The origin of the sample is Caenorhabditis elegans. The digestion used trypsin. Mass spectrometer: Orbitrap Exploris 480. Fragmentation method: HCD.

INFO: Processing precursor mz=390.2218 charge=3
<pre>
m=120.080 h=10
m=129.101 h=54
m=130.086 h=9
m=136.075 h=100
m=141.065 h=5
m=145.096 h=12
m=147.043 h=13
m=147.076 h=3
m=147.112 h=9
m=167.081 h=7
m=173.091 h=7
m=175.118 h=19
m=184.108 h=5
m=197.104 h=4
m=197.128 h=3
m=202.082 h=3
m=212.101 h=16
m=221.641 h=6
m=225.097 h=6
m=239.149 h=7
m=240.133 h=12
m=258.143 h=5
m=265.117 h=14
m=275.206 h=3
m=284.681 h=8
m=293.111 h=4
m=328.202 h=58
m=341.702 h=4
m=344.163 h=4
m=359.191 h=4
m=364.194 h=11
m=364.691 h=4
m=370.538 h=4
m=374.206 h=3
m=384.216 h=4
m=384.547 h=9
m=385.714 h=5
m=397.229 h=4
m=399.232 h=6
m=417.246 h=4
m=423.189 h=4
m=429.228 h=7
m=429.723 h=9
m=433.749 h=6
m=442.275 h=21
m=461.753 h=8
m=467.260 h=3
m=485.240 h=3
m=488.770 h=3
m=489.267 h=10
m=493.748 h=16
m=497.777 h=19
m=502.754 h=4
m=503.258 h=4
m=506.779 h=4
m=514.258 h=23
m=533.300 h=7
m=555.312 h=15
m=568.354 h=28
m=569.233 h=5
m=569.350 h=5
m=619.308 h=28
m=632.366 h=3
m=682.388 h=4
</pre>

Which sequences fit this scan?
RIEN[Deamidated]GRPVAR
Confidence in the match: 95%

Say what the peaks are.
  175.118 y(1)
  221.641 y(4)++
  328.202 y(6)++
  364.194 b(6)++
  384.216 p-H2O+++
  384.547 p-NH3+++
  385.714 y(7)++
  399.232 b(3)
  442.275 y(4)
  488.770 b(9)-H2O++
  497.777 b(9)++
  506.779 y(9)++
  514.258 b(4)

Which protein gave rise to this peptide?
Bromo domain-containing protein (pbrm-1, G5EEY5), residues 1845 to 1854.